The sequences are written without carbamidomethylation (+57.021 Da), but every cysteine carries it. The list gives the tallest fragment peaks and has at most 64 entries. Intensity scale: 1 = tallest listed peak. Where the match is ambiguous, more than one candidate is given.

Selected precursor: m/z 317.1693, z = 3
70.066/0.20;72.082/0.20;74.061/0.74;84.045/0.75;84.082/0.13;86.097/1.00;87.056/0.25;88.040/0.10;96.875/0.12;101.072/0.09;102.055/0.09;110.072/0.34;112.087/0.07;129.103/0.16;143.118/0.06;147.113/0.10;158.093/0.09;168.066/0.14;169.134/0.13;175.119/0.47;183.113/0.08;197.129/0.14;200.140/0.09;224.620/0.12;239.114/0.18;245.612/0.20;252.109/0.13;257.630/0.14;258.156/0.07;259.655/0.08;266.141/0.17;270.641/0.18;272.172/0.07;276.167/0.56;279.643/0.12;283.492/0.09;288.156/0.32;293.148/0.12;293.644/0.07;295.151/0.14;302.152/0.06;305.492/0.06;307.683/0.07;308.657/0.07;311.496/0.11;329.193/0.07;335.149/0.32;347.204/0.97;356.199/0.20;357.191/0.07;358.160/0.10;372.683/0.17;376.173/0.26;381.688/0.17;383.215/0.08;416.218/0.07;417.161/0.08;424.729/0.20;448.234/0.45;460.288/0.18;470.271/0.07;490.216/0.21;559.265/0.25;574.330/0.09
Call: THHNLATR (confidence 99%)
Modifications: none
Chemical formula: C39H64N16O12
Calculated mass: 948.4890 Da
Error: -3.0 ppm
Intensity explained: 54%
Measured neutral mass: 948.486 Da
Explained peaks: 74.06 (a1), 86.10 (imm. L/I), 87.06 (imm. N), 110.07 (imm. H), 112.09 (imm. R-NH3), 158.09 (y1-NH3), 175.12 (y1), 239.11 (b2), 245.61 (b4 2+), 252.11 (int HN), 258.16 (y2-H2O), 276.17 (y2), 293.15 (b5-H2O 2+), 293.64 (b5-NH3 2+), 302.15 (b5 2+), 311.50 (p-NH3 3+), 329.19 (y3-H2O), 347.20 (y3), 356.20 (y6 2+), 358.16 (b3-H2O), 376.17 (b3), 416.22 (y7-NH3 2+), 424.73 (y7 2+), 460.29 (y4), 490.22 (b4), 574.33 (y5)

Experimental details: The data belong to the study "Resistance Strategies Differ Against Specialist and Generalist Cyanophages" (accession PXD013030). The peptides come from proteins digested with trypsin. Peptides were fragmented with HCD and the spectra were recorded on Q Exactive.